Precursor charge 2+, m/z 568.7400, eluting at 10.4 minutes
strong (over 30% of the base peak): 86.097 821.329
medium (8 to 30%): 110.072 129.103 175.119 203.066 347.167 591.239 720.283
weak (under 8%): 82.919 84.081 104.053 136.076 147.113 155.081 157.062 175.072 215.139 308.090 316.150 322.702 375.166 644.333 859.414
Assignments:
imm L/I	86.097
y(7)	821.329
y(1)	175.119
y(6)	720.283
b(2)	203.066
y(3)	347.167
y(5)	591.239
b(3)	316.150
a(2)	175.072
internal-IT	215.139
Possible peptides:
1) SDITEEDGN(deam)R | 0.98
Molecular formula: C43H69N13O23
Theoretical neutral mass: 1135.4629 Da
Precursor error: +2.2 ppm
Intensity explained: 75%
Cleavages seen: 6 of 9
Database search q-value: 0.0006
Protein match: Probable ATP-binding protein YbiT (MXAN_4586, Q1D3L9)
Protein positions: 104-113
Species: Myxococcus xanthus
Neutral mass: 1135.465 Da

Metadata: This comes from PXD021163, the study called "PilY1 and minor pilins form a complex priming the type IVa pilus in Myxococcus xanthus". The sample was sourced from Myxococcus xanthus DK 1622. Sample details: strain: DK1622 derivative. The protein sample was treated with trypsin for digestion. Instrument for these spectra: Q Exactive.